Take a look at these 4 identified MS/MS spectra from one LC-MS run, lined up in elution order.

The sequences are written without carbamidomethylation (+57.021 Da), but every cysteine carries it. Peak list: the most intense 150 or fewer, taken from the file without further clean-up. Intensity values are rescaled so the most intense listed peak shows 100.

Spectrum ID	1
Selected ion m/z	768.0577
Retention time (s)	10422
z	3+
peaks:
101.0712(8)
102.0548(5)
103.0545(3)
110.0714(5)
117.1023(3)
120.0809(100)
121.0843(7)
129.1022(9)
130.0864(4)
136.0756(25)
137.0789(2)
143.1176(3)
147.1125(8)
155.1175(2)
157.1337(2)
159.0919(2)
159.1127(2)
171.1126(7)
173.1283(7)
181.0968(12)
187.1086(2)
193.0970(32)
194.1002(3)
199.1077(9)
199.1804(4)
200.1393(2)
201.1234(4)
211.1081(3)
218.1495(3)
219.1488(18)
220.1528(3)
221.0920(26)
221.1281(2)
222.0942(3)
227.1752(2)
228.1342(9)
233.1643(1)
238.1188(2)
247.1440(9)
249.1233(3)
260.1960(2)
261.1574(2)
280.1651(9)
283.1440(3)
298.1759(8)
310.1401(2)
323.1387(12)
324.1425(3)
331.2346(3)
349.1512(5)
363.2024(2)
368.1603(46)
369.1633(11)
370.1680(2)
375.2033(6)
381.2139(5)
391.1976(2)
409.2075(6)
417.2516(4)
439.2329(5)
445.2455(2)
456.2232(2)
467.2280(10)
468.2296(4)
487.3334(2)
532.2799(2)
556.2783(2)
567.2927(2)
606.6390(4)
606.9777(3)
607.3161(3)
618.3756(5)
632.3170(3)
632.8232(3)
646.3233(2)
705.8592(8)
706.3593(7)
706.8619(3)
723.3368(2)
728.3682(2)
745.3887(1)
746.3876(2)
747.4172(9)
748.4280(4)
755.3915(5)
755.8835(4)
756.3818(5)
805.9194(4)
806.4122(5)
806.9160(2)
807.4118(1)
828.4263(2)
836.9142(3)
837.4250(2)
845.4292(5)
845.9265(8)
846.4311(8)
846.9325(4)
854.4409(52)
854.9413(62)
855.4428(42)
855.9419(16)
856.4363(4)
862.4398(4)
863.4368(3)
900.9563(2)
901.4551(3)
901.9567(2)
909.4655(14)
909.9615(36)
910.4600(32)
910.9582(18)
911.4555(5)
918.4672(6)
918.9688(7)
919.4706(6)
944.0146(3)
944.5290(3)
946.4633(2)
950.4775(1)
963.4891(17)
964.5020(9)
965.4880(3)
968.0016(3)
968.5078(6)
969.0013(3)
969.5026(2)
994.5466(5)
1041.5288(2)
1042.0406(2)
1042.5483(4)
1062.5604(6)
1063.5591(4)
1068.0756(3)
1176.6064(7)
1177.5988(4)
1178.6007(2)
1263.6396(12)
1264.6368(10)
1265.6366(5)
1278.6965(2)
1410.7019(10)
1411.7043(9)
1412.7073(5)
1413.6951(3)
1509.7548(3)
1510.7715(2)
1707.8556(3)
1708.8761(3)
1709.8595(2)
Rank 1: GYFVQPTVFSNVTDEMRIAK
ID confidence: very high
Formula: C104H160N26O31S | Taxon: Homo sapiens
Marked peaks: 120.0809: F immonium; 854.9413: y15++ 13C; 854.4409: y15++; 368.1603: b3; 855.4428: y15++ 13C2; 909.9615: y16-NH3++; 193.0970: a2; 910.4600: y16-NH3++ 13C; 221.0920: b2; 136.0756: Y immonium; 910.9582: y16-NH3++ 13C2; 219.1488: int FV-CO; 963.4891: y8; 855.9419: y15++ 13C3; 909.4655: y16-H2O++; 181.0968: int PT-H2O; 1263.6396: y11; 369.1633: b3 13C; 1264.6368: y11 13C; 1410.7019: y12; 467.2280: b4; 280.1651: int PTV-H2O; 1411.7043: y12 13C; 247.1440: int FV; 747.4172: y6; 228.1342: int VQ; 129.1022: y1-H2O; 199.1077: int PT; 845.9265: y15-NH3++; 705.8592: y12++; 147.1125: y1; 846.4311: y15-NH3++ 13C; 298.1759: int PTV; 101.0712: Q immonium; 706.3593: y12++ 13C; 121.0843: F immonium 13C; 918.9688: y16++ 13C; 1176.6064: y10; 171.1126: int PT-CO; 1062.5604: y9; 375.2033: int FVQ; 968.5078: y17++ 13C; 918.4672: y16++; 919.4706: y16++ 13C2; 755.3915: y13++; 1265.6366: y11 13C2; 911.4555: y16-NH3++ 13C3; 618.3756: y5; 102.0548: E immonium; 845.4292: y7-NH3; 439.2329: a4; 1412.7073: y12 13C2; 349.1512: int FSN; 201.1234: y2-NH3; 805.9194: y14++; 1063.5591: y9 13C; 846.9325: y15-NH3++ 13C2; 130.0864: y1-NH3; 862.4398: y7; 468.2296: b4 13C; 968.0016: y17++; 218.1495: y2; 969.0013: y17++ 13C2; 194.1002: a2 13C; 1509.7548: y13; 222.0942: b2 13C; 632.3170: y11++; 706.8619: y12++ 13C2; 1707.8556: y15; 632.8232: y11++ 13C; 863.4368: y7 13C; 220.1528: int FV-CO 13C; 331.2346: y3; 946.4633: y8-NH3; 1041.5288: y18++; 370.1680: b3 13C2; 445.2455: int PTVF; 746.3876: y13-H2O++; 969.5026: y17++ 13C3; 200.1393: y2-H2O; 487.3334: y4; 137.0789: Y immonium 13C

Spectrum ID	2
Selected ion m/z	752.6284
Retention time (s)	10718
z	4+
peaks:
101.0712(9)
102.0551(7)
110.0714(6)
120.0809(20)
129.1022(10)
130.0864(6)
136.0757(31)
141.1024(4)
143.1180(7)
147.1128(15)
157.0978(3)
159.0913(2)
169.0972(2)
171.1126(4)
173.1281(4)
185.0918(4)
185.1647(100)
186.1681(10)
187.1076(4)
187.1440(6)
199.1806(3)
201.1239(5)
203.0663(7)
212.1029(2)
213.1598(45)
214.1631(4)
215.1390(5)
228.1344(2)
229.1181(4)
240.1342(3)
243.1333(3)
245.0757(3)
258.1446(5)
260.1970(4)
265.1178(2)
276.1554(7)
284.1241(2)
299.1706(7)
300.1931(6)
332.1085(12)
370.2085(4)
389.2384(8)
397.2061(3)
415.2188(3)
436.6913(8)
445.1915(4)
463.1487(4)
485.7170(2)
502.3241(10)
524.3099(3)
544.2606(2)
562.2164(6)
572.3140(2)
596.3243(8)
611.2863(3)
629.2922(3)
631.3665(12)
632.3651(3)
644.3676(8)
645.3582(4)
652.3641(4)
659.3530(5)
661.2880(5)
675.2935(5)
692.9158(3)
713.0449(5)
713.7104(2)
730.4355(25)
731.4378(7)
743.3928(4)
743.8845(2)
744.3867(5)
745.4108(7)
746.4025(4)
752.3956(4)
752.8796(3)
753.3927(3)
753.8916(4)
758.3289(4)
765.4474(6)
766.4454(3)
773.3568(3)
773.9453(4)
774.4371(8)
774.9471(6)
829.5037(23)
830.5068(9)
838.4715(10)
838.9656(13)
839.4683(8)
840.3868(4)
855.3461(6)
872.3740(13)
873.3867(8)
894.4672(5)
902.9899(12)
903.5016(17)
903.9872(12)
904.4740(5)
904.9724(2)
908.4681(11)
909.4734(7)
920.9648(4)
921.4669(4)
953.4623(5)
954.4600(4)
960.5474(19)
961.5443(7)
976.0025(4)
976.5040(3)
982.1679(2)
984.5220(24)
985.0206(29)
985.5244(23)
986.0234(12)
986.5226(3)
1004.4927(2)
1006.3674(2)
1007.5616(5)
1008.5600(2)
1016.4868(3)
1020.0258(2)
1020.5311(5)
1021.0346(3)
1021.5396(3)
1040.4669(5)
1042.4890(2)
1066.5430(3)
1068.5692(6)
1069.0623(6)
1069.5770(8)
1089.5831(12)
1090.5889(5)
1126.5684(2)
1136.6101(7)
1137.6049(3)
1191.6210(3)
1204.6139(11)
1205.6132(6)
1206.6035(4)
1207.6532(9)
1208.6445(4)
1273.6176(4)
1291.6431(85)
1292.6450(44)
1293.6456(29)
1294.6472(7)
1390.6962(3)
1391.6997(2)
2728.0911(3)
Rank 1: SPTNTQENPAYEEYIRPLLQSWRSK
ID confidence: high
Formula: C133H203N37O43 | Taxon: Homo sapiens
Marked peaks: 136.0757: Y immonium; 985.0206: y15++ 13C; 984.5220: y15++; 985.5244: y15++ 13C2; 147.1128: y1; 872.3740: b8; 838.9656: y13++ 13C; 902.9899: y14++; 986.0234: y15++ 13C3; 838.4715: y13++; 129.1022: y1-H2O; 101.0712: Q immonium; 839.4683: y13++ 13C2; 102.0551: E immonium; 130.0864: y1-NH3; 1068.5692: y17++; 1069.0623: y17++ 13C; 855.3461: b8-NH3; 1040.4669: b10; 258.1446: a3; 894.4672: y14-NH3++; 773.9453: y12++; 976.0025: y15-NH3++; 758.3289: b7; 185.0918: b2; 611.2863: b6-H2O; 157.0978: a2; 976.5040: y15-NH3++ 13C; 629.2922: b6; 1020.0258: y16++; 159.0913: W immonium

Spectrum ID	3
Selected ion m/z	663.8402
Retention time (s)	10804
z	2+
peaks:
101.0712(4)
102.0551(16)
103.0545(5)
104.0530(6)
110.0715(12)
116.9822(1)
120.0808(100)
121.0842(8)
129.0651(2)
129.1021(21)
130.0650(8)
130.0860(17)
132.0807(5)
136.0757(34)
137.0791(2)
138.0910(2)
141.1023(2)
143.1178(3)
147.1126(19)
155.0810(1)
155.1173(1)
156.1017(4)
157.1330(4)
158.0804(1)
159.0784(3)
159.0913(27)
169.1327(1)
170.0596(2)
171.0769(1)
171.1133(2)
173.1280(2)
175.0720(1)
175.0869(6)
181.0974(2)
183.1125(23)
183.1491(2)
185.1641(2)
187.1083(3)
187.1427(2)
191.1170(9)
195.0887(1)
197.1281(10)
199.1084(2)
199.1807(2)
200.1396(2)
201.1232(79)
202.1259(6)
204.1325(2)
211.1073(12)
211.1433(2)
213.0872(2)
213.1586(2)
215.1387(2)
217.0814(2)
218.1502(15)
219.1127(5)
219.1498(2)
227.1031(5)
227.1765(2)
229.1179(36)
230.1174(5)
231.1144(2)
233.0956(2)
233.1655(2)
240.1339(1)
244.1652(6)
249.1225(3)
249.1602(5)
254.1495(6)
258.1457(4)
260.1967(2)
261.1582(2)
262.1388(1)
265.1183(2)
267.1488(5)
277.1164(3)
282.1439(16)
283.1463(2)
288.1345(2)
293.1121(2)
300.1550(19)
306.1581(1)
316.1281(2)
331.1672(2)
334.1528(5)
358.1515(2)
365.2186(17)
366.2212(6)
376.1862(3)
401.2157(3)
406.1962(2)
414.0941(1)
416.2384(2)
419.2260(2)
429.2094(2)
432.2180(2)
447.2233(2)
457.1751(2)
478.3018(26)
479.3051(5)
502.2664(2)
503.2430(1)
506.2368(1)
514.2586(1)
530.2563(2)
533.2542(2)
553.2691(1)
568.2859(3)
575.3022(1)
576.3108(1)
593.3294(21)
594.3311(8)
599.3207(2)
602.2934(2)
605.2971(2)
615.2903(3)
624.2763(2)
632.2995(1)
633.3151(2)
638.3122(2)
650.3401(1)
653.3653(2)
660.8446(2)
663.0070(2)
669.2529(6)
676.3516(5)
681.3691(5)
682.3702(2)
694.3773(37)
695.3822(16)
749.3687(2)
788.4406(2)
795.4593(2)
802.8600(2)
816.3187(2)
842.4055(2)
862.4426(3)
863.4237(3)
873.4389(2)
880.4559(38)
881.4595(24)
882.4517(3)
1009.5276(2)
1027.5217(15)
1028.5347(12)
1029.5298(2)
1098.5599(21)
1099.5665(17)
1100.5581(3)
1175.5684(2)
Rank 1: EVAFWTN(+0.98)LFAK
ID confidence: very high
Formula: C65H91N13O17 | Taxon: Homo sapiens
Marked peaks: 120.0808: F immonium; 201.1232: a2; 880.4559: y7; 694.3773: y6; 229.1179: b2; 159.0913: W immonium; 478.3018: y4; 881.4595: y7 13C; 593.3294: y5; 1098.5599: y9; 129.1021: y1-H2O; 300.1550: b3; 147.1126: y1; 365.2186: y3; 1099.5665: y9 13C; 130.0860: y1-NH3; 695.3822: y6 13C; 282.1439: b3-H2O; 102.0551: a1; 218.1502: y2; 1027.5217: y8; 211.1073: b2-H2O; 191.1170: int AF-CO; 594.3311: y5 13C; 121.0842: F immonium 13C; 202.1259: a2 13C; 366.2212: y3 13C; 334.1528: int FW; 479.3051: y4 13C; 219.1127: int AF; 615.2903: b5-H2O; 143.1178: int VA-CO; 862.4426: y7-H2O; 863.4237: y7-NH3; 376.1862: int N(+0.98)LF; 283.1463: b3-H2O 13C; 261.1582: int LF; 233.1655: int LF-CO; 288.1345: int WT; 171.1133: int VA; 200.1396: y2-H2O; 432.2180: y7-NH3++; 447.2233: b4; 217.0814: int TN(+0.98); 599.3207: y10++; 429.2094: b4-H2O; 419.2260: a4; 306.1581: int FW-CO; 506.2368: int AFWT

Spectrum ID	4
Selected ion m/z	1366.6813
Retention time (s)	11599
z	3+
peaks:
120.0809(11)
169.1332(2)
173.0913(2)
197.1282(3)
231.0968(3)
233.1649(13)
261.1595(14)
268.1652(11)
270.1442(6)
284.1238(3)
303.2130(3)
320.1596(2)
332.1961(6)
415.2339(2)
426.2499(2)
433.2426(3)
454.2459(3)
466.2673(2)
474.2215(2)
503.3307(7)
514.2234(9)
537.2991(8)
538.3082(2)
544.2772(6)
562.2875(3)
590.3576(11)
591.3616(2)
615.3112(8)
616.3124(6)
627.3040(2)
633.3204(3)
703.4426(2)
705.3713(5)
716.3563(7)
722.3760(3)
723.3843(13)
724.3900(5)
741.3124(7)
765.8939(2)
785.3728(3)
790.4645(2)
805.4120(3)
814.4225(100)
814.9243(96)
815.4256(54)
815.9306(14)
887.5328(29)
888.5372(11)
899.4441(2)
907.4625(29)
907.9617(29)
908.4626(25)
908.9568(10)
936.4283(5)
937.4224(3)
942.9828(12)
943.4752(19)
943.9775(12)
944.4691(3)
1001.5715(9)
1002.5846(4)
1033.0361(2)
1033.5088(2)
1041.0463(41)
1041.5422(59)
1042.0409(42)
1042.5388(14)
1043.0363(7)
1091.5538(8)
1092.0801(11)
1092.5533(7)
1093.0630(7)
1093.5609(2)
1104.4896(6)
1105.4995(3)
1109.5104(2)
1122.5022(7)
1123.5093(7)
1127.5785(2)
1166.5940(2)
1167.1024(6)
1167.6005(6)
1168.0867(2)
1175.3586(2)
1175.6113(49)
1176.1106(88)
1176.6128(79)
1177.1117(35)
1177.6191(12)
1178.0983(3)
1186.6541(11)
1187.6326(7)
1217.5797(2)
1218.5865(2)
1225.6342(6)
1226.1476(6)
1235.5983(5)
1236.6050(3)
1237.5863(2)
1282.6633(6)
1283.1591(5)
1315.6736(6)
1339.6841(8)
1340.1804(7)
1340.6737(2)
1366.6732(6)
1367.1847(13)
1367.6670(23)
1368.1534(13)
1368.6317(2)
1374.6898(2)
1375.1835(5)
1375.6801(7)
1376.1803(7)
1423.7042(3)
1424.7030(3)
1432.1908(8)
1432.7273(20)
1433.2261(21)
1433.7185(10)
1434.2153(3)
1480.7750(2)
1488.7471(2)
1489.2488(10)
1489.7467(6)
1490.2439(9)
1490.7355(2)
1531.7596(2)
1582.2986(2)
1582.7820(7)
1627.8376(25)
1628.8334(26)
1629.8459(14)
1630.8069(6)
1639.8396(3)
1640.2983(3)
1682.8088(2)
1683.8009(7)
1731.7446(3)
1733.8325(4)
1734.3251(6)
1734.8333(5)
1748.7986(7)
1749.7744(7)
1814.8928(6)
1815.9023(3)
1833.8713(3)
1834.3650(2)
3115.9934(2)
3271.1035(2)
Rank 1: LFATEATSDWLNANN(+0.98)VPATPVAWPSQEGQNPSLSSIRK
ID confidence: high
Next best: LFATEATSDWLNAN(+0.98)NVPATPVAWPSQEGQNPSLSSIRK [very low]
Formula: C181H277N49O60 | Taxon: Homo sapiens
Marked peaks, assuming the first: 814.4225: y15++; 814.9243: y15++ 13C; 1176.1106: y22++ 13C; 1176.6128: y22++ 13C2; 1041.5422: y19++ 13C; 815.4256: y15++ 13C2; 1175.6113: y22++; 1042.0409: y19++ 13C2; 1041.0463: y19++; 1177.1117: y22++ 13C3; 907.9617: y16++ 13C; 907.4625: y16++; 887.5328: y8; 1628.8334: y15 13C; 1627.8376: y15; 908.4626: y16++ 13C2; 815.9306: y15++ 13C3; 1629.8459: y15 13C2; 261.1595: b2; 1042.5388: y19++ 13C3; 233.1649: a2; 942.9828: y17++; 120.0809: F immonium; 888.5372: y8 13C; 268.1652: int VPA; 1186.6541: y11; 590.3576: y5; 908.9568: y16++ 13C3; 1001.5715: y9; 537.2991: int PATPVA; 1339.6841: y25++; 1091.5538: y20++; 1432.1908: y27++; 615.3112: b6-H2O; 1748.7986: b16; 716.3563: b7-H2O; 1376.1803: y26++ 13C2; 1123.5093: b10 13C; 1122.5022: b10; 503.3307: y4; 1375.6801: y26++ 13C; 1340.1804: y25++ 13C; 1167.1024: y22-NH3++; 1315.6736: y12; 616.3124: b6-H2O 13C; 1282.6633: y24++; 1104.4896: b10-H2O; 270.1442: int PAT; 1366.6732: parent+++; 1167.6005: y22-NH3++ 13C; 1630.8069: y30-NH3++; 332.1961: b3; 544.2772: b5-H2O; 1375.1835: y26++; 1235.5983: b11; 936.4283: b9; 1283.1591: y24++ 13C; 433.2426: b4; 562.2875: b5; 1236.6050: b11 13C; 1423.7042: y27-NH3++; 1105.4995: b10-H2O 13C; 303.2130: y2; 454.2459: int PVAW; 633.3204: b6; 805.4120: y15-H2O++; 722.3760: y13++; 231.0968: int TE; 197.1282: int VP; 1682.8088: y31++; 591.3616: y5 13C; 173.0913: int AT; 1217.5797: b11-H2O; 1488.7471: y28++; 415.2339: b4-H2O; 1218.5865: b11-H2O 13C; 703.4426: y6; 466.2673: int PATPV; 1340.6737: y25++ 13C2; 765.8939: y14++; 169.1332: int VP-CO; 1166.5940: y22-H2O++; 320.1596: int FAT; 790.4645: y7

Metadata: The material is from Homo sapiens. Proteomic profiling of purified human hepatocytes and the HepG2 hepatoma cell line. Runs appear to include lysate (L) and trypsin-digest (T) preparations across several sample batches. Conditions of this sample: method: Q Exactive, LC-MS/MS. The sample was digested using trypsin. Note that fragmentation was by HCD.